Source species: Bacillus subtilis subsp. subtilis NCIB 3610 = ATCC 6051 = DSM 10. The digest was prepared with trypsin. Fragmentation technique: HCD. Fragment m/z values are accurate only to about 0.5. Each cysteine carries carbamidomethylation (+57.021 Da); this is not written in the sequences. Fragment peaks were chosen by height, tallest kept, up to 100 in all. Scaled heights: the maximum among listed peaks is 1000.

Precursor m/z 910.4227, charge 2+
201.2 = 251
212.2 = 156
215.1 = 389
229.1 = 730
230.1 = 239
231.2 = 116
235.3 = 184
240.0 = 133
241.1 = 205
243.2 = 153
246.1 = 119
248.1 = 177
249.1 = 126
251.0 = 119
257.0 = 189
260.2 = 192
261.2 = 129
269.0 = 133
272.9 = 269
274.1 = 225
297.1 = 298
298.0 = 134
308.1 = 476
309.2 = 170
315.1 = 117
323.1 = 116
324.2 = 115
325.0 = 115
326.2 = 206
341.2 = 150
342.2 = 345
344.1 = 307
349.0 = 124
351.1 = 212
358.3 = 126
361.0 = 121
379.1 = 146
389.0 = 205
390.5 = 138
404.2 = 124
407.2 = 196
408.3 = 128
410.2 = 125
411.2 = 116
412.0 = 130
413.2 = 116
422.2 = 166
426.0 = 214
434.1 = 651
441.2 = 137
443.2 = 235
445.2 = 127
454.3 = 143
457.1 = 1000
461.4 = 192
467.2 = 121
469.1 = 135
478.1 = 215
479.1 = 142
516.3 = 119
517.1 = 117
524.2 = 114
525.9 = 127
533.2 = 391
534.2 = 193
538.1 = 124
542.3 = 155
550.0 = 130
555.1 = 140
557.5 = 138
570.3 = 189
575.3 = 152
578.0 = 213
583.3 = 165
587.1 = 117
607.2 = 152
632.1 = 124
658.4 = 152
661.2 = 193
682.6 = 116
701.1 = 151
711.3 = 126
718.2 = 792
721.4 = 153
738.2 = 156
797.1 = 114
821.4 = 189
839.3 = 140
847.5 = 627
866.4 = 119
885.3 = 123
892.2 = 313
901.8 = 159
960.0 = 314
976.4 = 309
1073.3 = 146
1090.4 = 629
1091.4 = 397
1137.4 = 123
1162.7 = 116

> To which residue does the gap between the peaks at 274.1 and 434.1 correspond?
The observed gap, 160.0, agrees with the residue mass of cysteine (C) with carbamidomethylation, 160.0.

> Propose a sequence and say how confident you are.
LDIDLCNEEGQVCVR (almost certain)

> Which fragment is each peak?
  274.1 y2
  434.1 y3
  533.2 y4
  661.2 y5
  718.2 y6
  847.5 y7
  976.4 y8
  1090.4 y9
  229.1 b2
  342.2 b3
  457.1 b4
  570.3 b5
  257.0 y2-NH3
  542.3 a5
  1091.4 y9+i

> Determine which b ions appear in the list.
b2, b3, b4 and b5.

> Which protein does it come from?
Polyketide synthase PksL (pksL, Q05470), residues 1311 to 1325.